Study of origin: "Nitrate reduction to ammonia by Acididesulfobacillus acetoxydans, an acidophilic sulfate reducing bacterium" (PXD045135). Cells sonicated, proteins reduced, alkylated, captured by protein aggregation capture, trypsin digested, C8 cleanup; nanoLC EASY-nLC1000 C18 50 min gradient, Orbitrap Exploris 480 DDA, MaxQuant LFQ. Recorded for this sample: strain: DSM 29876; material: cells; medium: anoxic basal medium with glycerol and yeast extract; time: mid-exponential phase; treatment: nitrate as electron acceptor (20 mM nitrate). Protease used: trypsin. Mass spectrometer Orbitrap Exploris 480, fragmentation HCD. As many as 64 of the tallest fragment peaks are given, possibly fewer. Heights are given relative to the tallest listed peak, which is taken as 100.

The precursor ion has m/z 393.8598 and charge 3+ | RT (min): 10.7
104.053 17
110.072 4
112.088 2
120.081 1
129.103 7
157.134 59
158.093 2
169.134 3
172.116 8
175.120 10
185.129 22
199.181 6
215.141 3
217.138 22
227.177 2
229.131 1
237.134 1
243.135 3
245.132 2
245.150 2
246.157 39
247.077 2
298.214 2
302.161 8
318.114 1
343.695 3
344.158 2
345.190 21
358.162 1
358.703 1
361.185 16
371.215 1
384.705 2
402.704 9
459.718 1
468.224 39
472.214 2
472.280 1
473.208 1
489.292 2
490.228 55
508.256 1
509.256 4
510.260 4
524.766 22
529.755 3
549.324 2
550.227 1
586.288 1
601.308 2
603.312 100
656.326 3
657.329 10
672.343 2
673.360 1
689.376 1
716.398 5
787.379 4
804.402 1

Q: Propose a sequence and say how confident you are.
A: MLMDAETGRR
P(correct): 0.99
Alternatives: none

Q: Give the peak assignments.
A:
104.05	immonium M
112.09	immonium R-NH3
158.09	y1-NH3+
175.12	y1+
217.14	a2+
245.13	b2+
245.15	y4++
318.11	int. MDA
345.19	y6++
358.16	b3-H2O+
371.22	y3-NH3+
402.70	y7++
468.22	y8++
489.29	y4+
524.77	y9++
601.31	y5-NH3+
672.34	y6-NH3+
689.38	y6+
787.38	y7-NH3+
804.40	y7+

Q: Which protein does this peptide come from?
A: Cyclic pyranopterin phosphate synthase (DEACI_0403, A0A8S0XAG3), residues 135 to 144.

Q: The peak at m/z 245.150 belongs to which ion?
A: Identity of m/z 245.150: y4++ - the last 4 residues (TGRR), charge 2+.

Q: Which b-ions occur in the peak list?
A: b2.